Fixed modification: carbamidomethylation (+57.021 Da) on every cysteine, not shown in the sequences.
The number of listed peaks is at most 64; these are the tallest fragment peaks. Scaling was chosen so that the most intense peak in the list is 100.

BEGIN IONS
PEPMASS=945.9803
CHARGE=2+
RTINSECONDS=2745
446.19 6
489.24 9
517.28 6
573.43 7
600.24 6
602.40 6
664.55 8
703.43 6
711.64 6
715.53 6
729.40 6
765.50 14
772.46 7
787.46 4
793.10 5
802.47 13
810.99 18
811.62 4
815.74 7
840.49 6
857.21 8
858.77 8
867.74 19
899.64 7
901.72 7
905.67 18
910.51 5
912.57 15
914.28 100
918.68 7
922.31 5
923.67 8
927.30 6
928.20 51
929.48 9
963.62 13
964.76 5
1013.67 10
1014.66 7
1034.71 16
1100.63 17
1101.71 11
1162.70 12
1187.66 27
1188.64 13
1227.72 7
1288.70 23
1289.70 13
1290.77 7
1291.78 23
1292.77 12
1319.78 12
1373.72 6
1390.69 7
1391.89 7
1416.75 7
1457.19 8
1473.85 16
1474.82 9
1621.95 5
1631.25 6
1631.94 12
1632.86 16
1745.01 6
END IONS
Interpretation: GVIFGQTSSTFTFADLAK isolated at M+1
Chance of being right: 85%
Lower-ranked matches: something else (15%)
Elemental formula: C87H132N20O27
Monoisotopic mass: 1888.9571 Da
Taxon: Homo sapiens
Order not fixed by the main ion series: G1-V2, G5-Q6, D15-K18
Fragment matches:
* 446.19 = y(4)
* 517.28 = y(5)
* 602.40 = b(6)
* 664.55 = y(6)
* 703.43 = b(7)
* 765.50 = y(7)
* 772.46 = b(8)-H2O
* 810.99 = y(15)^2
* 867.74 = y(16)^2
* 912.57 = y(8)
* 1013.67 = y(9)
* 1014.66 = y(9)+i
* 1100.63 = y(10)
* 1101.71 = y(10)+i
* 1187.66 = y(11)
* 1188.64 = y(11)+i
* 1288.70 = y(12)
* 1289.70 = y(12)+i
* 1373.72 = b(13)
* 1473.85 = y(14)
* 1474.82 = y(14)+i

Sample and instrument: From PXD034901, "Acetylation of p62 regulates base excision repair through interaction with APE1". Source species: Homo sapiens. The sample: material: cells; genotype: Flag-p62 K264Q (acetylation-mimic) expression; treatment: pull-down bait Flag-p62-K264Q; extract: Flag-M2 affinity purification. The digest was prepared with trypsin. Acquisition: CID on LTQ Orbitrap Elite. MS2 resolution: low (0.5 m/z tolerance).